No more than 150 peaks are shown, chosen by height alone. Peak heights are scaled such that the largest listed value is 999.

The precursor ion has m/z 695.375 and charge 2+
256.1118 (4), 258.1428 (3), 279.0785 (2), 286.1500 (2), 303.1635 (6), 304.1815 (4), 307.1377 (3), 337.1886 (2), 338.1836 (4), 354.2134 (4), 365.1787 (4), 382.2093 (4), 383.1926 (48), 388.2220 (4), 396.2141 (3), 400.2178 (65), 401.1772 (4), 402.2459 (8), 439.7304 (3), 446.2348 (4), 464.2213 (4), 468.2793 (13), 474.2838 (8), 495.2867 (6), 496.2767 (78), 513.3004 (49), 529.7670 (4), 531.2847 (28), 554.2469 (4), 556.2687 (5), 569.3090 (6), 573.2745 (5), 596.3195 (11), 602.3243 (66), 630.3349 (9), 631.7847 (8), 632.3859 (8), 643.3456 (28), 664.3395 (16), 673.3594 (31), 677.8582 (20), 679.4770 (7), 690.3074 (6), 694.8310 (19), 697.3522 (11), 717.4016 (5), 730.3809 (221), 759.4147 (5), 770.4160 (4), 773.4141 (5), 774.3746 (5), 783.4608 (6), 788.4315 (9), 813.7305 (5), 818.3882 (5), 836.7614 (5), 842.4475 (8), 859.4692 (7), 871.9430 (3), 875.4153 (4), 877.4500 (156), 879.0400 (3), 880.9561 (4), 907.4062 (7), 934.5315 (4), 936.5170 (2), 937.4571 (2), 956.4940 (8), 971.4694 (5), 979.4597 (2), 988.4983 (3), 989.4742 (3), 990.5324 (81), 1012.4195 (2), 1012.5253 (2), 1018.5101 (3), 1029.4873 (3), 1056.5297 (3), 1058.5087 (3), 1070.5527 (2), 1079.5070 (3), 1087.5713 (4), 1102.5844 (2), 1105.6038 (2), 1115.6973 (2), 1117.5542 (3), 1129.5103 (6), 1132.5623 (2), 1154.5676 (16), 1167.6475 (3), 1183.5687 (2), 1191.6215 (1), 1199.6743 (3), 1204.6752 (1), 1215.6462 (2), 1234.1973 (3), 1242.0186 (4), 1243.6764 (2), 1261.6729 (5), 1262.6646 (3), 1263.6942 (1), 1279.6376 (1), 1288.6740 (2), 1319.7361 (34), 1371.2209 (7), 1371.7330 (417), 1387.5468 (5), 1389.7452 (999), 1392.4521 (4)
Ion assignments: 402.2459: y3, 531.2847: y4, 602.3243: y5, 673.3594: y6, 730.3809: y7, 877.4500: y8, 990.5324: y9, 1261.6729: y11, 400.2178: b3, 513.3004: b4, 788.4315: b7, 859.4692: b8, 988.4983: b9, 1087.5713: b10, 286.1500: y2-NH3, 1243.6764: y11-H2O, 382.2093: b3-H2O, 383.1926: b3-NH3, 495.2867: b4-H2O, 496.2767: b4-NH3, 643.3456: b5-NH3, 770.4160: b7-H2O, 1070.5527: b10-NH3, 1389.7452: precursor
What it could be:
1. QGK(+86.04)LFGAAEVQR: high, 85%
Formula: C61H100N18O19
Calculated monoisotopic mass: 1388.7412 Da
Cleavages seen: 9 of 11
Species: Mus musculus
Order taken from the database: G2-K3, Q11-R12

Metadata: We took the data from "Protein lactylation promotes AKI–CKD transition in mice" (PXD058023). The sample comes from Mus musculus. Sample conditions: material: kidney. Digestion enzyme: trypsin. Analysis was carried out on timsTOF Pro. Fragment peaks have been charge-reduced to 1+ wherever their charge could be determined.